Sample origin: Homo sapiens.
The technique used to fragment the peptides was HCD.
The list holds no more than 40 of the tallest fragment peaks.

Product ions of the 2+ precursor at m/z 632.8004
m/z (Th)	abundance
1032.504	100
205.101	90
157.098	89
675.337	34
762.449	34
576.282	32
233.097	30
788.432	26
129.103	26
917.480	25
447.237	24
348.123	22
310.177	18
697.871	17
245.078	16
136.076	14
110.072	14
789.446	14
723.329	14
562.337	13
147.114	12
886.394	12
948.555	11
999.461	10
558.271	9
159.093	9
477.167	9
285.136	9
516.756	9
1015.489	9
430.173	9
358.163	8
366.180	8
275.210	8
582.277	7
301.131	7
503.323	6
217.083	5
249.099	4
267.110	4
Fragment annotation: 147.114 = y1; 310.177 = y2; 447.237 = y3; 576.282 = y4; 788.432 = y6; 917.480 = y7; 1032.504 = y8; 516.756 = y8++; 582.277 = y9++; 233.097 = b2; 348.123 = b3; 477.167 = b4; 129.103 = y1-H2O; 558.271 = y4-H2O; 205.101 = a2; 217.083 = DE-CO internal; 245.078 = DE internal; 249.099 = EH-H2O internal; 267.110 = EH internal; 301.131 = HY internal; 358.163 = DEL internal; 366.180 = VEH internal; 430.173 = EHY internal; 110.072 = H immonium; 136.076 = Y immonium
Possible identities:
1. TMDELVEHYK, very strong
PTMs: none | Molecular formula: C55H85N13O19S | Precursor mass error: +4.5 ppm | Precursor neutral mass: 1263.586 Da | Order not shown by the fragments: L5-V6